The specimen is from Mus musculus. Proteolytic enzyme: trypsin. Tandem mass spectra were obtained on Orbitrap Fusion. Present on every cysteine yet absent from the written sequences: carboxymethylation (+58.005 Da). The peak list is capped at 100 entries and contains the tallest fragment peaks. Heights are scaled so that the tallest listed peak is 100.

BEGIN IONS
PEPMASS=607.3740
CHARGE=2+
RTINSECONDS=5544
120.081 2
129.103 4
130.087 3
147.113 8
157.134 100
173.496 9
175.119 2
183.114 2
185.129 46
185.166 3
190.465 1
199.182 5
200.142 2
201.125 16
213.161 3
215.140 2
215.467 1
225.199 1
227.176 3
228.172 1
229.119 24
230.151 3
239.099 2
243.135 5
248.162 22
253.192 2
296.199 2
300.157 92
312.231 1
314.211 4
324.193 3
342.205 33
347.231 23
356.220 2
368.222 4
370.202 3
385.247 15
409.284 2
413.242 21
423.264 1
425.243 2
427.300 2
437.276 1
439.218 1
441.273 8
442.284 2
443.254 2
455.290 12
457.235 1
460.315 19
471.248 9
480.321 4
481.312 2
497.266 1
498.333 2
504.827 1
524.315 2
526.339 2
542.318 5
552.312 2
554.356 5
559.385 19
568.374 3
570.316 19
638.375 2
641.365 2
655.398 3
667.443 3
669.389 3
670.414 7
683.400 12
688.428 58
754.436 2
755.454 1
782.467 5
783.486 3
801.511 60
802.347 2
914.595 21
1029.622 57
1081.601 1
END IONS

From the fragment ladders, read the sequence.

Converting the precursor at m/z 607.3740 (2+) to neutral mass gives 1212.733 Da.

y series, C-terminal residue first, counted from water plus a proton (19.018):
y1 147.113: +128.095 = K
y2 248.162: +101.049 = T
y3 347.231: +99.069 = V
y4 460.315: +113.084 = L/I
y5 559.385: +99.070 = V
y6 688.428: +129.043 = E
y7 801.511: +113.083 = L/I
y8 914.595: +113.084 = L/I
y9 1029.622: +115.027 = D
Whole peptide (MH+) minus the last y ion: 184.12 = a mass that would fit A + L/I

b series, read from the N-terminus, beginning at a proton (1.007):
b2 185.129: +184.122 = a mass that would fit A + L/I
b3 300.157: +115.028 = D
b4 413.242: +113.085 = L/I
b? 754.436: +341.194 = residues not identified by this step

Sequence with mass gaps: [184.122]DLLEVLVTK. Each L may be isoleucine.

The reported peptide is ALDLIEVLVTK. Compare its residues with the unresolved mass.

184.122: AL, 184.121 by calculation
Calculated mass 1212.733 Da; observed 1212.733 Da.

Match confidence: high
Ions assigned: 147.113 y1 +K, 248.162 y2 +T, 347.231 y3 +V, 460.315 y4 +L, 559.385 y5 +V, 688.428 y6 +E, 801.511 y7 +I, 914.595 y8 +L, 1029.622 y9 +D, 185.129 b2 +AL, 300.157 b3 +D, 413.242 b4 +L, 754.436 b7 +IEV, 129.103 y1-H2O, 130.087 y1-NH3, 230.151 y2-H2O, 670.414 y6-H2O, 157.134 a2, 385.247 a4, 183.114 int VT-H2O, 185.166 int VL-CO, 199.182 int LI-CO, 201.125 int VT, 213.161 int VL, 215.140 int IE-CO, 227.176 int LI, 229.119 int LD, 243.135 int IE, 296.199 int LVT-H2O, 312.231 int VLV, 314.211 int LVT, 342.205 int LDL, 356.220 int LIE, 441.273 int EVLV, 455.290 int LDLI, 471.248 int DLIE